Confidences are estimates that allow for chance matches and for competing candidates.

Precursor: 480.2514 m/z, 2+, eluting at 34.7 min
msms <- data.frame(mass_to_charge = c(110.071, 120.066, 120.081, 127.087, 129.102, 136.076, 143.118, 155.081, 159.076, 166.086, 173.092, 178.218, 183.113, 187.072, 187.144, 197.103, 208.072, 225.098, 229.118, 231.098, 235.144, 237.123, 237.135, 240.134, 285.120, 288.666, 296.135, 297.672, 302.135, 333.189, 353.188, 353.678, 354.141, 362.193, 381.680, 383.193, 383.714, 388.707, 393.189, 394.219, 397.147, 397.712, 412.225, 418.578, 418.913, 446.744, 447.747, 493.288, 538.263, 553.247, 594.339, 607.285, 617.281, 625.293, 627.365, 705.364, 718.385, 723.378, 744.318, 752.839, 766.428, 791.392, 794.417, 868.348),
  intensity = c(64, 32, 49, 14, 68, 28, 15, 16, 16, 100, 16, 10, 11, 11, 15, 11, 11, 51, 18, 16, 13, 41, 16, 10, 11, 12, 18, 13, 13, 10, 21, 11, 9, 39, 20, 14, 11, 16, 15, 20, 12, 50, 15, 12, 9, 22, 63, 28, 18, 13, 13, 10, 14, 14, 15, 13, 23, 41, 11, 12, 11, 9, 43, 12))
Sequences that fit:
* KQHVTEAF	secure, 99%
Elemental formula: C43H66N12O13
Share of listed intensity explained: 45%
Cleavages seen: 5 of 7
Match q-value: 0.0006
From protein: D-3-phosphoglycerate dehydrogenase (PHGDH, O43175)
Neutral mass: 958.488 Da
Order not shown by the fragments: K1-H3
Labelled peaks:
- y1, 166.086
- imm H, 110.071
- b7 2+, 397.712
- imm F, 120.081
- b7, 794.417
- y2, 237.123
- b6, 723.378
- b6 2+, 362.193
- b4, 493.288
- b6-H2O 2+, 353.188
- b3, 394.219
- internal TE, 231.098
- b7-H2O 2+, 388.707
- internal HV, 237.135
- b5, 594.339
- internal TEA, 302.135
- b6-H2O, 705.364
- b5 2+, 297.672
- b5-H2O 2+, 288.666
- b6-NH3 2+, 353.678
- b2-NH3, 240.134

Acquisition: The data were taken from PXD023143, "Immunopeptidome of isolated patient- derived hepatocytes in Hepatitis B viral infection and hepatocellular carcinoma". The sample originates from Homo sapiens. Recorded for this sample: extract: HLA-I bound peptides (immunoprecipitation). Was there a digestion step? No, the peptides were measured without protease treatment. These are HCD spectra acquired on Orbitrap Fusion Lumos.